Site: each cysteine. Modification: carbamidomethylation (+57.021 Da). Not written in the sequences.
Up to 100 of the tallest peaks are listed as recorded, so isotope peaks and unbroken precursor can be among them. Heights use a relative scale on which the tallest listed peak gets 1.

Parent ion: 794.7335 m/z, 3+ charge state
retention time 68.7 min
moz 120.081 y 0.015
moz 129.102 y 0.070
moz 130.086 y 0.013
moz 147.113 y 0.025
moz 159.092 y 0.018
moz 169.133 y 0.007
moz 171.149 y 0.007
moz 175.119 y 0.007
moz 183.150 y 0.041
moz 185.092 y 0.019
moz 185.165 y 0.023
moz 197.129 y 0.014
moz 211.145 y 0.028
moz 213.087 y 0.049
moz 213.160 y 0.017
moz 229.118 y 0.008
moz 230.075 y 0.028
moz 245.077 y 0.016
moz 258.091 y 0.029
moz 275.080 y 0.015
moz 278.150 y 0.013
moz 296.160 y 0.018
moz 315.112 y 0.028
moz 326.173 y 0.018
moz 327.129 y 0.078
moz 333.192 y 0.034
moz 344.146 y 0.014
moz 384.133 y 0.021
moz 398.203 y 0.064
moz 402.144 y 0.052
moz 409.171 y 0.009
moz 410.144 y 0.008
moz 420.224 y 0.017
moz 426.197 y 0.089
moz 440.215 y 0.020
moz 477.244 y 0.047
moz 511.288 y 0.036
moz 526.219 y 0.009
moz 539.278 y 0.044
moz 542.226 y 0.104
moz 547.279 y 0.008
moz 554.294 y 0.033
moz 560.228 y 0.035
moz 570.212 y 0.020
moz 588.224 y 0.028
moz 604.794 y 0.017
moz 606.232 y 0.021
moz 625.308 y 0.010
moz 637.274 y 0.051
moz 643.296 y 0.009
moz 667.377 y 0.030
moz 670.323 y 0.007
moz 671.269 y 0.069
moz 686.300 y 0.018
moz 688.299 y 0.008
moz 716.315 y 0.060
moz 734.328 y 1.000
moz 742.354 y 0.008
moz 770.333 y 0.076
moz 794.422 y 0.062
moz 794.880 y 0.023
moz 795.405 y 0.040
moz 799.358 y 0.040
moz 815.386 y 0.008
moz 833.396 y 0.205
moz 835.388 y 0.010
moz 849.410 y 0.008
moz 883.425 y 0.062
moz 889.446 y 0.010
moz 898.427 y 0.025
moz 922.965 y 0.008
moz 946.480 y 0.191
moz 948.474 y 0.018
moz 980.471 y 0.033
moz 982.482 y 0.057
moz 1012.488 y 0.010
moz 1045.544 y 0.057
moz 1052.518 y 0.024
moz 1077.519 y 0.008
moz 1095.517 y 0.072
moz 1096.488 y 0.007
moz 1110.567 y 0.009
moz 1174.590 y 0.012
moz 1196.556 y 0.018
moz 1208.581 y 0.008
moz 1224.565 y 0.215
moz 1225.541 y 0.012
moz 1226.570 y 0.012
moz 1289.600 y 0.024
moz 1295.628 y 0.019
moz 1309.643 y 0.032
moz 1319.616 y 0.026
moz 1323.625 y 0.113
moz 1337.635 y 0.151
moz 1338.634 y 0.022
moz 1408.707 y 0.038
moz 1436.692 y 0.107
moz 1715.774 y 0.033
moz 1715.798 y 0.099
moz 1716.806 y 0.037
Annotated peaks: 147.11 -> y1+, 333.19 -> y2+, 420.22 -> y3+, 477.24 -> y4+, 637.27 -> y5+, 734.33 -> y6+, 833.40 -> y7+, 946.48 -> y8+, 1045.54 -> y9+, 1174.59 -> y10+, 1289.60 -> y11+, 1715.80 -> y15+, 211.15 -> b2+, 326.17 -> b3+, 440.22 -> b4+, 539.28 -> b5+, 667.38 -> b6+, 547.28 -> b10++, 1208.58 -> b11+, 604.79 -> b11++, 1337.64 -> b12+, 1436.69 -> b13+, 129.10 -> y1-H2O+, 130.09 -> y1-NH3+, 716.32 -> y6-H2O+, 815.39 -> y7-H2O+, 849.41 -> y15-H2O++, 1077.52 -> y19-H2O++, 1319.62 -> b12-H2O+, 183.15 -> a2+, 511.29 -> a5+, 1309.64 -> a12+, 1408.71 -> a13+, 169.13 -> internal VP-CO, 185.09 -> internal PD-CO, 185.17 -> internal VL-CO, 197.13 -> internal VP, 213.09 -> internal PD, 213.16 -> internal VL, 229.12 -> internal EV, 230.08 -> internal DN, 245.08 -> internal DE, 258.09 -> internal PC, 278.15 -> internal PPT-H2O, 296.16 -> internal PPT, 315.11 -> internal PCG, 327.13 -> internal PDN, 344.15 -> internal DEV, 402.14 -> internal PCGS, 426.20 -> internal PDNV, 542.23 -> internal PPTMD, 554.29 -> internal PDNVK, 588.22 -> internal PCGSW, 671.27 -> internal PPTMDE, 159.09 -> immonium W, 1338.63 -> b12+ isotope, 1716.81 -> y15+ isotope
ID: IPDNVKPPTMDEVLVPCGSWK, 99%
Modifications: only the fixed ones; Molecular formula: C106H168N26O32S2; Theoretical neutral mass: 2381.1759 Da; Error: +1.1 ppm; Explained intensity: 72%; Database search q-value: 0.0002; From protein: Uncharacterized protein LOC551381 (551381, A0A7M7RAL9); Location: 25-45; Stretches of unproven order: I1-P2, P7-M10

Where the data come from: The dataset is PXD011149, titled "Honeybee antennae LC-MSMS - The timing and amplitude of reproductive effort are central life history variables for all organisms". Origin (species): Apis mellifera. Protease: trypsin. Data acquired on Q Exactive.